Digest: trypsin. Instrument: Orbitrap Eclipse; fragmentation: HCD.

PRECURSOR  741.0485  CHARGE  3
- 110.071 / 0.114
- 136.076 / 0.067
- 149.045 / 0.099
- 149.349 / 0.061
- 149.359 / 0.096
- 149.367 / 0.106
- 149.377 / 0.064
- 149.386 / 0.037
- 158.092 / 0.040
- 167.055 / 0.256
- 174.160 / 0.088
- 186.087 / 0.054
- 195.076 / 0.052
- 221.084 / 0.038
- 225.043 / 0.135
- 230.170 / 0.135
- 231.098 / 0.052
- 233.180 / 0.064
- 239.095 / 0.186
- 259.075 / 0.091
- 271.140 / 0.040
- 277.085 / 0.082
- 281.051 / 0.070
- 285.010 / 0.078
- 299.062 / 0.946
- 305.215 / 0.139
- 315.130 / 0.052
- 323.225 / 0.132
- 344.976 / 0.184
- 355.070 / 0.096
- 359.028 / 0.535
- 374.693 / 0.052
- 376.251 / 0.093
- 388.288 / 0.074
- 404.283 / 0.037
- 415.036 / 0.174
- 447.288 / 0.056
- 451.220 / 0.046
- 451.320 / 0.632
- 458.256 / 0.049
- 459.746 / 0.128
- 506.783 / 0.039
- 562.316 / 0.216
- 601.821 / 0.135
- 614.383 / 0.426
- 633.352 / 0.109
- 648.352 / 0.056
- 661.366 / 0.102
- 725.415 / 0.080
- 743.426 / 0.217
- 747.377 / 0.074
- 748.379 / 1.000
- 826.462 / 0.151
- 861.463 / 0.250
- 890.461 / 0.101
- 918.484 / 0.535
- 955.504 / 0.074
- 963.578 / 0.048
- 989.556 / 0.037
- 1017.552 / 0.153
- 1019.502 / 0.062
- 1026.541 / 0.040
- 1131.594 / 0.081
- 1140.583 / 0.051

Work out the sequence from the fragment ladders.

Precursor m/z 741.0485, charge 3+, neutral mass 2220.124 Da.

y ions in order from the C-terminus, measured from water plus a proton (19.018):
y1 451.320: +432.302 = K(+304.21)
y2 614.383: +163.063 = Y
y3 743.426: +129.043 = E
y4 890.461: +147.035 = M(+15.99)
y5 1019.502: +129.041 = E
From the end of the y ladder to the whole peptide (MH+): 1201.63 = residues not identified by this step

We read the b series from the N-terminus, starting from a proton (1.007):
b1 376.251: +375.244 = A with the terminal +304.21
b2 447.288: +71.037 = A
b3 562.316: +115.028 = D
b4 633.352: +71.036 = A
b5 748.379: +115.027 = D
b6 861.463: +113.084 = L/I
b7 918.484: +57.021 = G
b8 1017.552: +99.068 = V
b9 1131.594: +114.042 = N

From b 1131.594, y 1019.502 and the neutral mass: 71.04 = A

We match the spectrum to [+304.2071]-AADADIGVNAEM[+15.9949]EYK[+304.2071], calculated mass 2220.123 Da. Telling L from I takes more than these masses.

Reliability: 99%
Fragment ions:
451.320	y1+ +K[+304.2071]
614.383	y2+ +Y
743.426	y3+ +E
890.461	y4+ +M[+15.9949]
1019.502	y5+ +E
376.251	b1+ +[+304.2071]-A
447.288	b2+ +A
562.316	b3+ +D
633.352	b4+ +A
748.379	b5+ +D
861.463	b6+ +I
918.484	b7+ +G
1017.552	b8+ +V
1131.594	b9+ +N
725.415	y3-H2O+
826.462	y4-CH4SO+
955.504	y5-CH4SO+
1026.541	y6-CH4SO+
1140.583	y7-CH4SO+
989.556	a8+
158.092	internal NA-CO
186.087	internal NA
259.075	internal EM[+15.9949]-H2O
271.140	internal GVN
277.085	internal EM[+15.9949]
315.130	internal NAE
136.076	immonium Y
305.215	tag ion